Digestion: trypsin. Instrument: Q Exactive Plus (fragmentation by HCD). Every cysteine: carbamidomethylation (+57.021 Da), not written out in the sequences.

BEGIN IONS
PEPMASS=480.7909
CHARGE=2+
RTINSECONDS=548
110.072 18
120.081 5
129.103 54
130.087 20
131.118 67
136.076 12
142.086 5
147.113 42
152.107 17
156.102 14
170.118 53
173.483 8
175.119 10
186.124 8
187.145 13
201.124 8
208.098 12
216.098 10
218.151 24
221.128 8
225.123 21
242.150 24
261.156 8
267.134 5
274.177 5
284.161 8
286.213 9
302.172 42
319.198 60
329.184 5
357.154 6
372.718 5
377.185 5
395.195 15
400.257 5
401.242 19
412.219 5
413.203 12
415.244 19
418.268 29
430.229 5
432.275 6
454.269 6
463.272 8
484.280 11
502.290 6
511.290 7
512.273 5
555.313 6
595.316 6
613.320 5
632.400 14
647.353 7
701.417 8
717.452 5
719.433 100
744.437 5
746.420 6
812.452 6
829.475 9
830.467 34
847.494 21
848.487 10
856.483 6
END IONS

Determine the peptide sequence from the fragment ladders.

The precursor at m/z 480.7909, charge 2+, has a neutral mass of 959.567 Da.

In the y series, reading runs from the C-terminus and begins at water plus a proton (19.018):
y1 147.113: +128.095 = K
y2 218.151: +71.038 = A
y3 319.198: +101.047 = T
y4 418.268: +99.070 = V
y ion 632.400: +214.132 = a gap, perhaps L/I + T
y ion 719.433: +87.033 = S
y ion 847.494: +128.061 = Q
MH+ minus the last y ion: 113.08 = L/I

b ladder as read from the N-terminus, with a proton (1.007) as the base:
b2 242.150: +241.143 = a gap, perhaps L/I + Q
b3 329.184: +87.034 = S

These singly charged ions give only part of the sequence: LQS<gap 214.132>VTAK. L is written for L/I.

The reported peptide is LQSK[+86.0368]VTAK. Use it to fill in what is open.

The gap of 214.132 is K[+86.0368], calculated 214.132.
The peptide's calculated mass is 959.565 Da.

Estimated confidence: probable, 90%
Explained peaks: 129.103 is y1-H2O; 130.087 is y1-NH3; 147.113 is y1; 201.124 is y2-NH3; 216.098 is int(QS); 218.151 is y2; 225.123 is b2-NH3; 242.150 is b2; 302.172 is y3-NH3; 319.198 is y3; 329.184 is b3; 400.257 is y4-H2O; 401.242 is y4-NH3; 412.219 is int(QSK[+86.0368]-H2O); 415.244 is y7-H2O^2+; 418.268 is y4; 430.229 is int(QSK[+86.0368]); 502.290 is int(SK[+86.0368]VT); 632.400 is y5; 701.417 is y6-H2O; 719.433 is y6; 829.475 is y7-H2O; 830.467 is y7-NH3; 847.494 is y7